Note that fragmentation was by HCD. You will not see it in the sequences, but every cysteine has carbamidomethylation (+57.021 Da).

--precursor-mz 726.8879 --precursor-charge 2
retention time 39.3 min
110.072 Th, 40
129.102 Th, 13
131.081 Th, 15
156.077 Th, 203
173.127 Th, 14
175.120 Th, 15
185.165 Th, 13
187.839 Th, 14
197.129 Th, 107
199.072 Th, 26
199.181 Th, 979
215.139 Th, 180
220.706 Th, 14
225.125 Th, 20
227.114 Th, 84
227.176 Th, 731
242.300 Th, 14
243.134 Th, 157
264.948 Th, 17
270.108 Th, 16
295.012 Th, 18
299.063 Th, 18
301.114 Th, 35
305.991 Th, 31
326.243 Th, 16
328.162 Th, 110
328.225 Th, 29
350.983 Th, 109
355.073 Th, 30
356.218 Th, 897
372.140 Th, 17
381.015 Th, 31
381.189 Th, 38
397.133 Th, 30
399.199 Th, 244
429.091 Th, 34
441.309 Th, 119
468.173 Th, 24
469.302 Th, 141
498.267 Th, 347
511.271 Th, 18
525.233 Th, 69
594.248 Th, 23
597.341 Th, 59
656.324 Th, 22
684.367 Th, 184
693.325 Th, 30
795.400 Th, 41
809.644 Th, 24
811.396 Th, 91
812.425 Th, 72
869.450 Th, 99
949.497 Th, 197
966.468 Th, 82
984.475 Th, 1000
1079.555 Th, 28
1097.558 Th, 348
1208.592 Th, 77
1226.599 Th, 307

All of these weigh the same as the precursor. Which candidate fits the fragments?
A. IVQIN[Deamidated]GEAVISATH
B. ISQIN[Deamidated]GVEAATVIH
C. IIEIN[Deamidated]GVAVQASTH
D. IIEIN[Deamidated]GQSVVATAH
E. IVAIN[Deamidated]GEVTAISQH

Which one? D, IIEIN[Deamidated]GQSVVATAH.

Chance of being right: 99%
Ions assigned:
  984.475 y10
  199.181 a2
  356.218 b3
  227.176 b2
  1097.558 y11
  498.267 y5
  1226.599 y12
  399.199 y4
  156.077 y1
  684.367 y7
  215.139 int. IE-28
  243.134 int. IE
  469.302 b4
  441.309 a4
  328.162 y3
  869.450 y9
  227.114 y2
  966.468 y10-18
  1208.592 y12-18
  812.425 y8
  597.341 y6
  795.400 y8-17
  110.072 Imm-H
  381.189 y4-18
  301.114 int. N[Deamidated]GQ
  328.225 a3
  1079.555 y11-18
  225.125 int. IE-18